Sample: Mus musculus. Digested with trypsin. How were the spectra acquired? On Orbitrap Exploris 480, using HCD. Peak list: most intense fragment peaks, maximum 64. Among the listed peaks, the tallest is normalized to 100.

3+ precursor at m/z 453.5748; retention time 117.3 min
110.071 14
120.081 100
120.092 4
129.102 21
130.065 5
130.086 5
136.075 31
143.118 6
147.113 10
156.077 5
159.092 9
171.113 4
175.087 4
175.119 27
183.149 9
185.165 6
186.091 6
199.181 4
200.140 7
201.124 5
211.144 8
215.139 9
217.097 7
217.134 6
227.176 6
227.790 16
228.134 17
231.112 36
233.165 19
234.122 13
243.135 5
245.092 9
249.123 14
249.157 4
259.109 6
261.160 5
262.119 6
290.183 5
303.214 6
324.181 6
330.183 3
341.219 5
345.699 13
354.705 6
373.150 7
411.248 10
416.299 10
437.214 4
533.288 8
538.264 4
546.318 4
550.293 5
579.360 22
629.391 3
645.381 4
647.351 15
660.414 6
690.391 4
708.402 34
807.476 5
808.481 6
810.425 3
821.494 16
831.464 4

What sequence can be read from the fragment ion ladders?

A precursor at m/z 453.5748 with charge 3+ means a neutral mass of 1357.703 Da.

y series read C-terminus first; origin at water plus a proton (19.018):
y1 175.119: +156.101 = R
y2 303.214: +128.095 = K
y3 416.299: +113.085 = L/I
y4 579.360: +163.061 = Y
y5 708.402: +129.042 = E
y6 821.494: +113.092 = L/I
From the last y ion to the whole peptide (MH+): 537.22 = a gap that this step does not resolve

From these steps alone: <gap 537.22>LEYLKR. Mass does not tell L from I, so L stands for either.

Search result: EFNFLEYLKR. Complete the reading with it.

EFNF weighs 537.222, for the gap of 537.22.
Its calculated mass is 1357.703 Da, and the precursor gives 1357.703.

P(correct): 99%
Identified fragments: {"y1 +R": 175.119, "y2 +K": 303.214, "y3 +L": 416.299, "y4 +Y": 579.360, "y4(2+)": 290.183, "y5 +E": 708.402, "y5(2+)": 354.705, "y6 +L": 821.494, "y6(2+)": 411.248, "y3-NH3(2+)": 200.140, "y5-H2O": 690.391, "y5-H2O(2+)": 345.699, "y8-NH3(2+)": 533.288, "b2-H2O": 259.109, "b3-H2O": 373.150, "a2": 249.123, "internal LE-CO": 215.139, "internal FL-CO": 233.165, "internal FN-CO": 234.122, "internal LE": 243.135, "internal FL": 261.160, "internal FN": 262.119, "imm. F": 120.081, "imm. Y": 136.075}